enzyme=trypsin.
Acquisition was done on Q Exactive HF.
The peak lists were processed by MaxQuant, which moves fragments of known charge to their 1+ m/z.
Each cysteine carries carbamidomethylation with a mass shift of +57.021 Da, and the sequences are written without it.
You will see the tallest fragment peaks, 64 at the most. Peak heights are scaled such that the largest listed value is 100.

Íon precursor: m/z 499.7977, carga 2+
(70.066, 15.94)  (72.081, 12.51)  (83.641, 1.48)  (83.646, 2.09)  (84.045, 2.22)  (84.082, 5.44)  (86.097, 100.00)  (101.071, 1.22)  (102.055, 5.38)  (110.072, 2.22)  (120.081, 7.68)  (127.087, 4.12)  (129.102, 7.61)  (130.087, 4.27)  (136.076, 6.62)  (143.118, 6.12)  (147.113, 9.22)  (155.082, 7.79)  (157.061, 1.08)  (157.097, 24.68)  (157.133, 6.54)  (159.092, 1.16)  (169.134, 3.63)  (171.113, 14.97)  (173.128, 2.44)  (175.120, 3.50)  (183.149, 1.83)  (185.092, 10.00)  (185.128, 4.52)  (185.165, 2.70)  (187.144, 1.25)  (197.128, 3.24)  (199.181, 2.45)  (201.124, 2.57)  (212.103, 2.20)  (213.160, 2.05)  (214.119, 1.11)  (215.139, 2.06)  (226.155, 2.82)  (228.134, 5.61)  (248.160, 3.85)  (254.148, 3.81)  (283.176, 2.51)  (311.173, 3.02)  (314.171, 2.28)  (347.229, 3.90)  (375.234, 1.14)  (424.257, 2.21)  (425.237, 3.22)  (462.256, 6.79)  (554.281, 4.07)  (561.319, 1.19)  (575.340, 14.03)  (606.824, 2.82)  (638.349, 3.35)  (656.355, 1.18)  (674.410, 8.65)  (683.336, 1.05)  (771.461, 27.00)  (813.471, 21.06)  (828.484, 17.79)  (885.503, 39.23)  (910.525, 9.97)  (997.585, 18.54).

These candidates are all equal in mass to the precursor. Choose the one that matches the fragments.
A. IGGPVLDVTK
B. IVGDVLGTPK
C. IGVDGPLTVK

Option A.

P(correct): 99%
Ions assigned:
147.113,y1
248.160,y2
347.229,y3
462.256,y4
575.340,y5
674.410,y6
771.461,y7
828.484,y8
885.503,y9
171.113,b2
228.134,b3
424.257,b5
129.102,y1-18
130.087,y1-17
143.118,a2
127.087,int GP-28
155.082,int GP
169.134,int PV-28
173.128,int VT-28
185.165,int VL-28
197.128,int PV
201.124,int VT
212.103,int GGP
213.160,int VL
254.148,int GPV
311.173,int GGPV
425.237,int PVLD
70.066,P immonium
72.081,V immonium
84.082,K-17 immonium
86.097,L/I immonium